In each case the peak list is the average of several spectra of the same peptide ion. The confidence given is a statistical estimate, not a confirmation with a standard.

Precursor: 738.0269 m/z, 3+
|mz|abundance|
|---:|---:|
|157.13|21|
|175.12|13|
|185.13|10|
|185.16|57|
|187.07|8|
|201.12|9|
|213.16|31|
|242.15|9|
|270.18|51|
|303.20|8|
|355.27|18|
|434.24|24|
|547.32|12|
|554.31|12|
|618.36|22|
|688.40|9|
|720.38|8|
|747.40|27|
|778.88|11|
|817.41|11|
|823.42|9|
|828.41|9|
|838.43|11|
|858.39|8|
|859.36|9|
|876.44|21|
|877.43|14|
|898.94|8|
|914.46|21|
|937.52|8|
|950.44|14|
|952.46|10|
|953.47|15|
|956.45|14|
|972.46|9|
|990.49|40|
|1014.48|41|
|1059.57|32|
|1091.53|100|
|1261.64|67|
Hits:
1) ALGADEVVNSRN[+0.9840]ADEMAAHLK - 55%
2) ALGADEVVN[+0.9840]SRNADEMAAHLK - 35%
Same sequence; the site is what is uncertain.
Protein's organism: Escherichia coli
Annotated peaks under the best match: 778.88 y14++, 828.41 y15++, 950.44 y17++, 1014.48 y19++, 185.13 b2, 242.15 b3, 956.45 b10, 157.13 a2

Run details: The sample comes from Escherichia coli. Precursors were fragmented using HCD.